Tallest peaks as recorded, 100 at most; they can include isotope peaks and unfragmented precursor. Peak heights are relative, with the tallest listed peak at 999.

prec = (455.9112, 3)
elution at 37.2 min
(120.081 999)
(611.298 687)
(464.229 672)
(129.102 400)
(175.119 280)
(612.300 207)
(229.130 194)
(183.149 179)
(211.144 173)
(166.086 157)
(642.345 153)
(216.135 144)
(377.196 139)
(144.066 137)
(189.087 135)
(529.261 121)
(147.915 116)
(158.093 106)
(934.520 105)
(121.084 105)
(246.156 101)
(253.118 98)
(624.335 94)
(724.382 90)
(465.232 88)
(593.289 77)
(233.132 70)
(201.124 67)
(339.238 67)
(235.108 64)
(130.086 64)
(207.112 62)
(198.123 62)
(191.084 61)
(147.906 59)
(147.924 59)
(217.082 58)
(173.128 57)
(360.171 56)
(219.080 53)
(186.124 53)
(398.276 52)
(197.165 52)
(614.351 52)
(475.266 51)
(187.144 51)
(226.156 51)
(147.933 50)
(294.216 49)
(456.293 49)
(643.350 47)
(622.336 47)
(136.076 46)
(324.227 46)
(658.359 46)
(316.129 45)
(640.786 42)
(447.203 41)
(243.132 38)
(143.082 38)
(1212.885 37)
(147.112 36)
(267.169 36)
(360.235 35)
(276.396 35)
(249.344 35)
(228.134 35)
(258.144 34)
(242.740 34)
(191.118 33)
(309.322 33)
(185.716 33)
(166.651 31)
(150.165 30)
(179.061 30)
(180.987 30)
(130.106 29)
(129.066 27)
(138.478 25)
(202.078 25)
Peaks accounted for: y1 175.12; y2 246.16; y3 377.20; y4 464.23; y5 611.30; y6 724.38; y8 934.52; b2 217.08; b5 529.26; b6 642.35; y1-NH3 158.09; y2-NH3 229.13; y3-NH3 360.17; y4-NH3 447.20; y5-H2O 593.29; b6-H2O 624.34; a2 189.09; a6 614.35; int(PI-CO) 183.15; int(SM-CO) 191.08; int(SK-H2O) 198.12; int(FS-CO) 207.11; int(PI) 211.14; int(SK) 216.14; int(SM) 219.08; int(KP) 226.16; int(FS) 235.11; int(PII) 324.23; int(KPI) 339.24; imm. F 120.08; imm. F 13C 121.08; y4 13C 465.23; y5 13C 612.30; b6 13C 643.35
Proposed sequence: DTSKPIIFSMAR, probability 99%
Mods: none | Formula: C60H100N16O18S | Theoretical neutral mass: 1364.7122 Da | Mass error: -0.3 ppm | Matched intensity: 68% | Cleavages seen: 9 of 11 | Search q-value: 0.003 | Neutral mass: 1364.712 Da | Specificity: one end was not made by the enzyme

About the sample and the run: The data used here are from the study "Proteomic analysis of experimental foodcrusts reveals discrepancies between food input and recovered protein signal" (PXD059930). Peptides were generated by digestion with trypsin. Mass spectrometer: Orbitrap Fusion. Fragmentation method: HCD.